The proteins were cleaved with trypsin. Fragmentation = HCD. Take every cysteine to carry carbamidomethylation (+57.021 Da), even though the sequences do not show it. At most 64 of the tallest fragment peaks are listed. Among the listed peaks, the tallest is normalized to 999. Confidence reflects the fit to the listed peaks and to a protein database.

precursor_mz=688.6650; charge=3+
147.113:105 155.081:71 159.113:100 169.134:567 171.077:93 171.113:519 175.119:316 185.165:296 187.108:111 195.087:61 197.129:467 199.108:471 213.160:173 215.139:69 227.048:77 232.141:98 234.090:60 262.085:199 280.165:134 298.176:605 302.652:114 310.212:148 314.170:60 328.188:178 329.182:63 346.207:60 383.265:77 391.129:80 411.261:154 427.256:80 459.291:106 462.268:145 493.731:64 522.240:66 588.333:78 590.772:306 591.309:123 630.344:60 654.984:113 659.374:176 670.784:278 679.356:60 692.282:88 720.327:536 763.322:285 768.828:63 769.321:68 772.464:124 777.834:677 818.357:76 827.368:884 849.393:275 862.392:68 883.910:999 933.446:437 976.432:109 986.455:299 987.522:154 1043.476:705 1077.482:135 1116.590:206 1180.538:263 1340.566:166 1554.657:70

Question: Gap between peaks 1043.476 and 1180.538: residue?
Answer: The observed gap, 137.062, agrees with the residue mass of histidine (H), 137.059.

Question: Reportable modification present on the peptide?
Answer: Modifications to report: none.

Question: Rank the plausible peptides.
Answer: TPVIVDVCHGHEEESSIR
Confidence: 99%

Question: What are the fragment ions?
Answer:
  169.134 internal PV-CO
  171.113 a2
  175.119 y1
  185.165 internal VI-CO
  195.087 internal HG
  197.129 internal PV
  199.108 b2
  213.160 internal VI
  280.165 b3-H2O
  298.176 b3
  310.212 internal PVI
  314.170 internal VDV
  328.188 internal IVD
  383.265 a4
  411.261 b4
  427.256 internal VIVD
  462.268 y4
  493.731 y8 2+
  522.240 y9 2+
  590.772 y10 2+
  591.309 y5
  654.984 y17 3+
  670.784 y11 2+
  720.327 y12 2+
  768.828 y13-H2O 2+
  769.321 y13-NH3 2+
  777.834 y13 2+
  818.357 y14-H2O 2+
  827.368 y14 2+
  849.393 y7
  883.910 y15 2+
  933.446 y16 2+
  986.455 y8
  1043.476 y9
  1180.538 y10
  1340.566 y11
  1554.657 y13
Another precursor seems to contribute: TCESQLAELQAK, 2+, precursor 689.34. Ions: y1 147.113, b2 262.085, y3 346.207, b3 391.129, y4 459.291, y5 588.333, y6 659.374, y10 1116.590